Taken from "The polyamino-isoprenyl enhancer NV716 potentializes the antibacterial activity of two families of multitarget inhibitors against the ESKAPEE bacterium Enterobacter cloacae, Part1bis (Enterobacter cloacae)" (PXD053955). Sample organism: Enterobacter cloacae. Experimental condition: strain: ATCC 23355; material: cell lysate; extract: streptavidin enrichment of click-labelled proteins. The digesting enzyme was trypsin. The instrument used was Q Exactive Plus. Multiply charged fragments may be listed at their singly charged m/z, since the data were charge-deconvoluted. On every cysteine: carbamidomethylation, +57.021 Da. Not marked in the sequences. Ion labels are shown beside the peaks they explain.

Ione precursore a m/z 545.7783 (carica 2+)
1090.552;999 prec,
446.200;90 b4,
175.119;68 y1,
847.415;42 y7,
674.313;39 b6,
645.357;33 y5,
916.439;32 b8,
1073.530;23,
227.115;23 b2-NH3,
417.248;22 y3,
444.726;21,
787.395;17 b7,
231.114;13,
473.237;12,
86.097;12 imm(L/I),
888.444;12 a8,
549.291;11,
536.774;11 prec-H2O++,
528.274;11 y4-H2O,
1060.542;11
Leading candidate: SRSDVELER
Estimated probability: 99%
Competing matches: none
Mods: none; Chemical formula: C43H75N15O18; Monoisotopic mass: 1089.5415 Da; Mass error: +0.5 ppm; Share of listed intensity explained: 94%; Cleavages seen: 5 of 8; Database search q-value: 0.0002